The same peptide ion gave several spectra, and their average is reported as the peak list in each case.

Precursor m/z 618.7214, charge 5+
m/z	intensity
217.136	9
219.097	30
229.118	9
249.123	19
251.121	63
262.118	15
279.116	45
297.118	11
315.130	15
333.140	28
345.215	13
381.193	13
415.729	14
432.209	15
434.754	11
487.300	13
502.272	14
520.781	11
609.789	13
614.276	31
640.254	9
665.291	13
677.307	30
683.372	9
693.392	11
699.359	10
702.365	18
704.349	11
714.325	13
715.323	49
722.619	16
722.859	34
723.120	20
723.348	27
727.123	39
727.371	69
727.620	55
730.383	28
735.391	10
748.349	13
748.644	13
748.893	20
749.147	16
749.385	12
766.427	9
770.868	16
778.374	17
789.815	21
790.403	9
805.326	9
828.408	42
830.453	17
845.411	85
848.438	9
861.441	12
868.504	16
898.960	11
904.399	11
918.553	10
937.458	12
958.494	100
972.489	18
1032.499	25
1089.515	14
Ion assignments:
- y7++, 415.729
- y11++, 683.372
- y6, 693.392
- y7, 830.453
- y14++, 848.438
- y15++, 898.960
- y16-H2O++, 958.494
Ranking: {"ALGSPIRGGEAFHTGC(cam)IPFYKHFQTAVK": "about even, 60%"}

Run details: The sample under study is from Escherichia coli. Fragmentation type: HCD.